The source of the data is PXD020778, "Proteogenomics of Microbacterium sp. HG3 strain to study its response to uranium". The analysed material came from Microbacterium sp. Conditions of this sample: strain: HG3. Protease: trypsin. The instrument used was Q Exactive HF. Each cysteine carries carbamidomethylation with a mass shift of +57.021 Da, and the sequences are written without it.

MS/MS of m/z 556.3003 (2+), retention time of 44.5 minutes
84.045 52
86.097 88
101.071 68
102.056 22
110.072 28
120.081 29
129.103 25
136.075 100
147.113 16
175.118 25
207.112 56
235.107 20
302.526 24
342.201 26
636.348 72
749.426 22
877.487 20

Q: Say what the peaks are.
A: imm. Q-NH3 84.05 | imm. L/I 86.10 | imm. Q 101.07 | imm. Y 136.08 | y1 175.12 | a2 207.11 | b2 235.11 | y5 636.35 | y6 749.43 | y7 877.49

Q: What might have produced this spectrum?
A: AYQLYLQGR (99%)

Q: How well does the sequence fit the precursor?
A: The computed m/z is 556.2984; the error is therefore +3.5 ppm.

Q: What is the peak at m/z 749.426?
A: The identity of the m/z 749.426 peak is y6: the last 6 residues (LYLQGR), charge 1+.